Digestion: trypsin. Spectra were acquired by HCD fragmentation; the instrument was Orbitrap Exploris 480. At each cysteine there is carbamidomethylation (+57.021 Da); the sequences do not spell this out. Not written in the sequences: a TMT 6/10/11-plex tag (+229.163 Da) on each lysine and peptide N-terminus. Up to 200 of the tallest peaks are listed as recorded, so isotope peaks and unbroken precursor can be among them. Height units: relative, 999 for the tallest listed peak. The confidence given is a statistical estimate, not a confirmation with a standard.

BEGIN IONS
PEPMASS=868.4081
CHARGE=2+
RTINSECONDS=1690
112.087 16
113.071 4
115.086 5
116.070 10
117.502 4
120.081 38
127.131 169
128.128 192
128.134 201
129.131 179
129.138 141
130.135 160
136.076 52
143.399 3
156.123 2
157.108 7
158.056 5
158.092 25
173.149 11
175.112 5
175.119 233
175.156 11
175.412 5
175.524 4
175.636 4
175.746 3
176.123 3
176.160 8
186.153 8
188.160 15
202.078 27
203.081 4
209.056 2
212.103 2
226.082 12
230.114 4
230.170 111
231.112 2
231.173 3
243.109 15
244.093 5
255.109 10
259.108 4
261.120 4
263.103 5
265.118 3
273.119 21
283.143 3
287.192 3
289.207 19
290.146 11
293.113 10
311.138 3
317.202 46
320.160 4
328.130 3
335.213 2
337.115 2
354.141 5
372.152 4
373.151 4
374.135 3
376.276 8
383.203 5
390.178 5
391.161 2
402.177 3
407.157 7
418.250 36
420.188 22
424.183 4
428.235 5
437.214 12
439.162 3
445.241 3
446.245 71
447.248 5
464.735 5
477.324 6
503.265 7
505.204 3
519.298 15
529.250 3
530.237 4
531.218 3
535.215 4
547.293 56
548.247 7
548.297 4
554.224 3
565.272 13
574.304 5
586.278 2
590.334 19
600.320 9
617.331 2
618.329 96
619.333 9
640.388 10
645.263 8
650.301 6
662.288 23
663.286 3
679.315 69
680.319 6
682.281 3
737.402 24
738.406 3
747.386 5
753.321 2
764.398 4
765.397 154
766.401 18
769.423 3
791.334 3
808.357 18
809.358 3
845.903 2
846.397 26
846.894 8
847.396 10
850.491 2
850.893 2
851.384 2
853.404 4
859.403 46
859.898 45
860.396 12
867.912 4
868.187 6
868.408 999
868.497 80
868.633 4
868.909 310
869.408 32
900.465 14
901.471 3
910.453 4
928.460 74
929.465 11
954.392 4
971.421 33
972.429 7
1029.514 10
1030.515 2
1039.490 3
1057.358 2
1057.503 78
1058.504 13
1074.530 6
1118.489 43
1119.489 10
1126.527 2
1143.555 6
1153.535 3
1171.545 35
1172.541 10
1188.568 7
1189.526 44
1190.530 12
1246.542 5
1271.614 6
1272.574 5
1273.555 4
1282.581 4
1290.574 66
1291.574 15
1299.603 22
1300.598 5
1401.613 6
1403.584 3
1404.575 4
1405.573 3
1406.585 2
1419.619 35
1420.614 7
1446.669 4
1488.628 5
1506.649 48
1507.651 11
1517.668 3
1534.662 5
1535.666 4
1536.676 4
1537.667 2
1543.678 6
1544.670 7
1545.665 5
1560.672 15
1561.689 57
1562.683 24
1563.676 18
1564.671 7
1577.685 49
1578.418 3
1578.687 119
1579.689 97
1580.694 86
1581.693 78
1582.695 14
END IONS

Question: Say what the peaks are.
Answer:
* 175.12 = y1
* 290.15 = y2
* 437.21 = y3
* 565.27 = y4
* 679.32 = y5
* 808.36 = y6
* 971.42 = y7
* 1118.49 = y8
* 1189.53 = y9
* 1290.57 = y10
* 1419.62 = y11
* 317.20 = b1
* 446.25 = b2
* 547.29 = b3
* 618.33 = b4
* 765.40 = b5
* 928.46 = b6
* 1057.50 = b7
* 1171.55 = b8
* 1299.60 = b9
* 1446.67 = b10
* 1561.69 = b11
* 157.11 = y1-H2O
* 158.09 = y1-NH3
* 273.12 = y2-NH3
* 420.19 = y3-NH3
* 548.25 = y4-NH3
* 662.29 = y5-NH3
* 791.33 = y6-NH3
* 954.39 = y7-NH3
* 1272.57 = y10-H2O
* 1273.56 = y10-NH3
* 1401.61 = y11-H2O
* 428.24 = b2-H2O
* 600.32 = b4-H2O
* 747.39 = b5-H2O
* 910.45 = b6-H2O
* 1039.49 = b7-H2O
* 1153.54 = b8-H2O
* 1282.58 = b9-NH3
* 1543.68 = b11-H2O
* 1544.67 = b11-NH3
* 289.21 = a1
* 418.25 = a2
* 519.30 = a3
* 590.33 = a4
* 737.40 = a5
* 900.47 = a6
* 1029.51 = a7
* 1143.56 = a8
* 1271.61 = a9
* 859.40 = prec-H2O++
* 868.41 = prec++
* 226.08 = int(EN-H2O)
* 243.11 = int(NQ)
* 244.09 = int(EN)
* 263.10 = int(FD)
* 265.12 = int(YE-CO)
* 283.14 = int(FY-CO)
* 293.11 = int(YE)
* 311.14 = int(FY)
* 320.16 = int(TAF)
* 354.14 = int(ENQ-H2O)
* 372.15 = int(ENQ)
* 390.18 = int(NQF)
* 391.16 = int(QFD)
* 407.16 = int(YEN)
* 505.20 = int(NQFD)
* 535.22 = int(YENQ)
* 554.22 = int(FYEN)
* 112.09 = immonium R-NH3
* 120.08 = immonium F
* 136.08 = immonium Y
* 230.17 = intact tag
* 127.13 = reporter
* 128.13 = reporter
* 128.13 = reporter
* 129.13 = reporter
* 129.14 = reporter
* 130.14 = reporter
* 231.17 = intact tag M+1
* 447.25 = b2 M+1
* 548.30 = b3 M+1
* 619.33 = b4 M+1
* 663.29 = y5-NH3 M+1
* 680.32 = y5 M+1
* 738.41 = a5 M+1
* 766.40 = b5 M+1
* 809.36 = y6 M+1
* 859.90 = prec-H2O++ M+1
* 860.40 = prec-H2O++ M+2
* 868.91 = prec++ M+1
* 869.41 = prec++ M+2
* 901.47 = a6 M+1
* 929.47 = b6 M+1
* 972.43 = y7 M+1
* 1030.52 = a7 M+1
* 1058.50 = b7 M+1
* 1119.49 = y8 M+1
* 1172.54 = b8 M+1
* 1190.53 = y9 M+1
* 1291.57 = y10 M+1
* 1300.60 = b9 M+1
* 1420.61 = y11 M+1
* 1545.67 = b11-NH3 M+1
* 1562.68 = b11 M+1
* 1563.68 = b11 M+2
* 1564.67 = b11 M+3

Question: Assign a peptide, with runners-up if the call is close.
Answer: SETAFYENQFDR (prob. 0.99)

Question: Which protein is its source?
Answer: 1,4-alpha-glucan branching enzyme GlgB (glgB, A0A411DKY0, Chryseobacterium indologenes), residues 522 to 533.